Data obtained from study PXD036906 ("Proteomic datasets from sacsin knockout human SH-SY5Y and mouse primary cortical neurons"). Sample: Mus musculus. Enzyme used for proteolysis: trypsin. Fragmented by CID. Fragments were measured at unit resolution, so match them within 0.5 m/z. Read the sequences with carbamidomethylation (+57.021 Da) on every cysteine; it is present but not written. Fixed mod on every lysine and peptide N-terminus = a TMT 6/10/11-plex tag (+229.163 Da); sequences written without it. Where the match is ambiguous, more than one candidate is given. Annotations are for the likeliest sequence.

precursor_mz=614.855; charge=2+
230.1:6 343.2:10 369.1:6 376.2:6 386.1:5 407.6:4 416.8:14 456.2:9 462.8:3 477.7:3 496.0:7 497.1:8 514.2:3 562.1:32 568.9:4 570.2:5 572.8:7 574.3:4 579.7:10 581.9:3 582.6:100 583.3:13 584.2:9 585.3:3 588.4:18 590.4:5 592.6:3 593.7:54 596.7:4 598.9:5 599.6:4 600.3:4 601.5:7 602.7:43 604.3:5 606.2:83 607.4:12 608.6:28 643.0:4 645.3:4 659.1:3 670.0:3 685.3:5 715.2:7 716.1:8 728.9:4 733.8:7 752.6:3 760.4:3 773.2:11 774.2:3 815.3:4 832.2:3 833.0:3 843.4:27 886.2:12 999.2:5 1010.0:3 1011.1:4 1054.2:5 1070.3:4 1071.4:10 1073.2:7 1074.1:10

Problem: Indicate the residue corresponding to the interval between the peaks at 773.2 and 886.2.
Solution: The gap amounts to 113.0; the matching residue is leucine or isoleucine (L/I) at residue mass 113.1.

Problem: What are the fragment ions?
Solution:
m/z 386.1: y3 +PNR
m/z 514.2: y4 +Q
m/z 773.2: y6 +QM
m/z 886.2: y7 +I
m/z 343.2: b1 +L
m/z 456.2: b2 +I
m/z 584.2: b3 +Q
m/z 715.2: b4 +M
m/z 843.4: b5 +Q
m/z 369.1: y3-NH3
m/z 497.1: y4-NH3
m/z 815.3: a5
m/z 585.3: b3 isotope
m/z 774.2: y6 isotope

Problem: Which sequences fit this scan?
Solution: LIQMQPNR (confidence 0.98)

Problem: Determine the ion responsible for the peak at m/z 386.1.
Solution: The ion at m/z 386.1 is y3, corresponding to the last 3 residues (PNR), charge 1+.

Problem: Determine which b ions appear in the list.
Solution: b1, b2, b3, b4 and b5.

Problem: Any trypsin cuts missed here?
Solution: It has none.